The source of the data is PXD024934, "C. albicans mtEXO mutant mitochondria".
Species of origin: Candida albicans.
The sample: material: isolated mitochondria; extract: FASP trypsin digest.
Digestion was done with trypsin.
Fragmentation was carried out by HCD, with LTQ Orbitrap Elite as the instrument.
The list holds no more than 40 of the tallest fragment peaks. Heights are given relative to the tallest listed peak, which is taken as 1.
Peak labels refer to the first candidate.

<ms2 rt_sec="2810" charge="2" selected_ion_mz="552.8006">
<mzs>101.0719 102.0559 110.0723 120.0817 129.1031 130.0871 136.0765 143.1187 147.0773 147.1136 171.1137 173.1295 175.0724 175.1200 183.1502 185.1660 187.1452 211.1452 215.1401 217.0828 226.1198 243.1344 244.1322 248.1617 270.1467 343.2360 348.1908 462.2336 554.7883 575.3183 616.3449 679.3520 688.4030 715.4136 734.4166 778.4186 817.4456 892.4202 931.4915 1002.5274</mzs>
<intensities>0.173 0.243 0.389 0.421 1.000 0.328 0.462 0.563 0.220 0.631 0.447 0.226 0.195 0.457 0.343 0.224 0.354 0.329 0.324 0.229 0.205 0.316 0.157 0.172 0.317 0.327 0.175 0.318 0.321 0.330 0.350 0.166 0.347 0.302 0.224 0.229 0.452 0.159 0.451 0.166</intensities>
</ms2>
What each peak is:
y1 +K	147.1136
y3 +SN	348.1908
y4 +N	462.2336
y5 +I	575.3183
y6 +I	688.4030
y7 +E	817.4456
b2 +SS	175.0724
y1-H2O	129.1031
y1-NH3	130.0871
y2-NH3	244.1322
b3-H2O	270.1467
a2	147.0773
immonium E	102.0559
Proposed sequence: SSIEIINSNK (99%)
Modified residues: none
Molecular formula: C46H81N13O18
Calculated mass: 1103.5823 Da
Error: +4.0 ppm
Intensity explained: 36%
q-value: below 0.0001
Protein: Eukaryotic translation initiation factor 3 subunit C (NIP1, Q5AML1)
Protein positions: 109-118
Observed mass: 1103.587 Da
Stretches of unproven order: S8-N9
Probably co-isolated: VASEVQELAR [z=2] - b2 171.1137, y1 175.1200, y5 616.3449, y6 715.4136, y8 931.4915, y9 1002.5274